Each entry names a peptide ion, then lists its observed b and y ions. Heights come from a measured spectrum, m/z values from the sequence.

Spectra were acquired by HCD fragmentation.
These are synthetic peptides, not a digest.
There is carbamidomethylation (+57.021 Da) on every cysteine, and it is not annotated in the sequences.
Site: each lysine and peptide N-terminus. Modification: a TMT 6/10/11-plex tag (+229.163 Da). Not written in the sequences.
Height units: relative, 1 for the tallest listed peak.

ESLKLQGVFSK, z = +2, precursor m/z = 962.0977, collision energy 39
359.213 [0.50] b(1)
376.276 [0.86] y(1)
446.245 [0.46] b(2)
463.308 [0.57] y(2)
515.339 [0.07] b(5)(2+)
559.329 [0.29] b(3)
579.368 [0.11] b(6)(2+)
607.879 [0.25] b(7)(2+)
610.376 [0.75] y(3)
657.413 [0.18] b(8)(2+)
682.937 [0.18] y(8)(2+)
709.445 [0.18] y(4)
730.948 [0.11] b(9)(2+)
739.479 [0.11] y(9)(2+)
766.466 [0.64] y(5)
774.464 [0.04] b(10)(2+)
782.995 [0.43] y(10)(2+)
894.525 [0.43] y(6)
916.587 [1.00] b(4)
1007.609 [0.39] y(7)
1029.671 [0.36] b(5)
1157.729 [0.36] b(6)
1214.751 [0.29] b(7)
1313.819 [0.18] b(8)
1364.867 [0.11] y(8)
1460.888 [0.07] b(9)
1547.920 [0.07] b(10)
1564.983 [0.07] y(10)

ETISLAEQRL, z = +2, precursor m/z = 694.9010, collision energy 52
132.102 [0.07] y(1)
288.203 [0.11] y(2)
359.213 [0.95] b(1)
416.262 [0.23] y(3)
460.260 [1.00] b(2)
573.345 [0.49] b(3)
616.341 [0.09] y(5)
660.377 [0.83] b(4)
729.425 [0.03] y(6)
773.461 [0.13] b(5)
816.457 [0.07] y(7)
844.498 [0.06] b(6)
973.540 [0.01] b(7)

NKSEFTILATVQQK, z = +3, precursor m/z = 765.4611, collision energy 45
344.213 [0.09] b(1)
351.239 [0.04] b(2)(2+)
376.276 [0.82] y(1)
394.755 [0.11] b(3)(2+)
459.276 [0.87] b(4)(2+)
504.334 [0.35] y(2)
532.811 [0.73] b(5)(2+)
583.335 [1.00] b(6)(2+)
632.393 [0.32] y(3)
639.877 [0.29] b(7)(2+)
696.419 [0.13] b(8)(2+)
701.471 [0.09] b(2)
731.461 [0.15] y(4)
731.937 [0.04] b(9)(2+)
788.503 [0.06] b(3)
832.509 [0.14] y(5)
903.546 [0.11] y(6)
917.546 [0.19] b(4)
1016.630 [0.05] y(7)
1064.614 [0.15] b(5)
1165.662 [0.22] b(6)
1278.746 [0.06] b(7)
1391.830 [0.03] b(8)

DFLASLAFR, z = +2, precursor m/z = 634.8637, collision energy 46
175.119 [1.00] y(1)
322.187 [0.14] y(2)
345.197 [0.96] b(1)
393.224 [0.11] y(3)
492.266 [0.83] b(2)
506.309 [0.08] y(4)
593.341 [0.09] y(5)
605.350 [0.79] b(3)
664.378 [0.15] y(6)
676.387 [0.79] b(4)
763.419 [0.66] b(5)
777.462 [0.08] y(7)
876.503 [0.08] b(6)
924.530 [0.32] y(8)
947.540 [0.03] b(7)

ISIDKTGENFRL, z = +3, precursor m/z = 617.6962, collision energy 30
132.102 [0.04] y(1)
288.203 [0.02] y(2)
343.254 [0.17] b(1)
430.286 [0.04] b(2)
435.271 [0.03] y(3)
508.331 [0.13] b(5)(2+)
543.370 [0.03] b(3)
549.314 [0.13] y(4)
558.855 [0.11] b(6)(2+)
587.366 [0.07] b(7)(2+)
597.346 [1.00] y(8)(2+)
651.887 [0.37] b(8)(2+)
654.859 [0.07] y(9)(2+)
658.397 [0.37] b(4)
708.909 [0.23] b(9)(2+)
711.401 [0.04] y(10)(2+)
735.378 [0.04] y(6)
754.917 [0.27] y(11)(2+)
782.443 [0.09] b(10)(2+)
836.426 [0.02] y(7)

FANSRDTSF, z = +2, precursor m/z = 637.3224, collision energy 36
166.086 [0.41] y(1)
253.118 [0.45] y(2)
377.239 [0.47] b(1)
403.230 [0.30] b(5)(2+)
448.276 [0.45] b(2)
460.743 [1.00] b(6)(2+)
511.267 [0.21] b(7)(2+)
554.783 [0.37] b(8)(2+)
562.319 [0.67] b(3)
625.294 [0.09] y(5)
649.351 [0.48] b(4)
712.326 [0.14] y(6)
826.369 [0.22] y(7)
897.406 [0.88] y(8)